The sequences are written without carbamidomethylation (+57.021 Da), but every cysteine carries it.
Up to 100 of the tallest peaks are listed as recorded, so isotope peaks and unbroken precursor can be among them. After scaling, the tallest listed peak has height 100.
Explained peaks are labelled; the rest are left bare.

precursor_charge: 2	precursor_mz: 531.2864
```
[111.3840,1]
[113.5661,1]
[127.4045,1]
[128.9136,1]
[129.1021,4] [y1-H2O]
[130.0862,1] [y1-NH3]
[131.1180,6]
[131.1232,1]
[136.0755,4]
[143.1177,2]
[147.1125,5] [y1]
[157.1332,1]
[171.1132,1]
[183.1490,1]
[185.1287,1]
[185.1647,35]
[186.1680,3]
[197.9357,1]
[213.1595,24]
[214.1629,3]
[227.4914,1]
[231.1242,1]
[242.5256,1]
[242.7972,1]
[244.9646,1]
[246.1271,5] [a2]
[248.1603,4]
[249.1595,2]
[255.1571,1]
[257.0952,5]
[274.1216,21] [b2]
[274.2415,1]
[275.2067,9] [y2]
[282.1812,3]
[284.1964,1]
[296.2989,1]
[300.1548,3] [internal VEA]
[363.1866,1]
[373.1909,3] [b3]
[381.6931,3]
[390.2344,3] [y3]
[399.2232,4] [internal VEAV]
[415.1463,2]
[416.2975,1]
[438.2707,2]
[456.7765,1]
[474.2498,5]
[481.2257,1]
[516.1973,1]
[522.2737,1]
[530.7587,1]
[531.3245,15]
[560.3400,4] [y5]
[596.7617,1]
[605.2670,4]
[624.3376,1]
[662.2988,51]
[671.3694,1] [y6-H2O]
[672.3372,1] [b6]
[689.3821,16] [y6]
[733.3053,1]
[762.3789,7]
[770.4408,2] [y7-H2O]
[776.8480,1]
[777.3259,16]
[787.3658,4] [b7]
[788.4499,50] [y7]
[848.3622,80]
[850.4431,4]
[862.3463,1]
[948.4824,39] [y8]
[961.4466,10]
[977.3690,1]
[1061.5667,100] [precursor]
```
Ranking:
1. LCVEAVDKK - 0.99
Modifications: only the fixed ones | Elemental formula: C45H80N12O15S | Calculated mass: 1060.5587 Da | Precursor mass error: -0.4 ppm | Bonds covered: 7 of 8 | Neutral mass: 1060.558 Da

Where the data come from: Sample from Mus musculus. Sample details: material: CD4+ effector T cells; extract: Strep-Tactin affinity purification of PD-1 complexes. The proteins underwent trypsin digestion. Data were collected on Orbitrap Fusion Lumos. The peak lists were processed by MaxQuant, which moves fragments of known charge to their 1+ m/z.